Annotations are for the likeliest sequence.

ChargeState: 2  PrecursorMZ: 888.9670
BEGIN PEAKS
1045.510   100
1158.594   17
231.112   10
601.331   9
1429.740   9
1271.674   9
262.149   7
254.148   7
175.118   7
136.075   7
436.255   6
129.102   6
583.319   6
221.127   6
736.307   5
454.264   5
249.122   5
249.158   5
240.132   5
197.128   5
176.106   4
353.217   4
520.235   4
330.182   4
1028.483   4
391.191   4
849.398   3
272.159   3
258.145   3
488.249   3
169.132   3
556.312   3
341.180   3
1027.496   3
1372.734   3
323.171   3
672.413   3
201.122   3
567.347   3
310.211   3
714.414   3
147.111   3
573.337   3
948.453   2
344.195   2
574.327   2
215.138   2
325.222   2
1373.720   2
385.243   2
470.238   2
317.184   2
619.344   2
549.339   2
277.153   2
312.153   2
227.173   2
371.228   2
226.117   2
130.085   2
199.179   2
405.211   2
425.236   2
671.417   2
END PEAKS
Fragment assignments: y9 1045.510; y10 1158.594; b2-H2O 231.112; b6-H2O 601.331; y13 1429.740; y11 1271.674; y2 262.149; int(GTL-H2O) 254.148; y1 175.118; a2 221.127; y6 736.307; b2 249.122; int(TVG-H2O) 240.132; int(PV) 197.128; y4 520.235; b3-H2O 330.182; y9-NH3 1028.483; y3 391.191; y7 849.398; int(GTL) 272.159; int(TVG) 258.145; b5-H2O 488.249; int(PV-CO) 169.132; y9-H2O 1027.496; y12 1372.734; int(TV) 201.122; int(IPV) 310.211; b7-H2O 714.414; y8 948.453; int(TL) 215.138; int(GTLI) 385.243; b6 619.344; int(LI) 227.173; int(VGTL) 371.228; int(LI-CO) 199.179; b4 405.211
Proposed peptide: FTVGTLIPVISEEESR, 0.99
Chemical formula: C79H129N19O27; Share of listed intensity explained: 74%; Backbone bonds with an ion: 13 of 15; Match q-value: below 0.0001; Protein match: C-methyltransferase (NITMOv2_3502, A0A0K2GGB2); Residues: 366-381; Observed mass: 1775.919 Da; Residues whose order the peaks leave open: F1-T2, S11-E12

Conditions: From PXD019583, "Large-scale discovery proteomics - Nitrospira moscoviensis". The sample originates from Nitrospira moscoviensis. Proteins were subjected to digestion with trypsin. Instrument of acquisition: Q Exactive.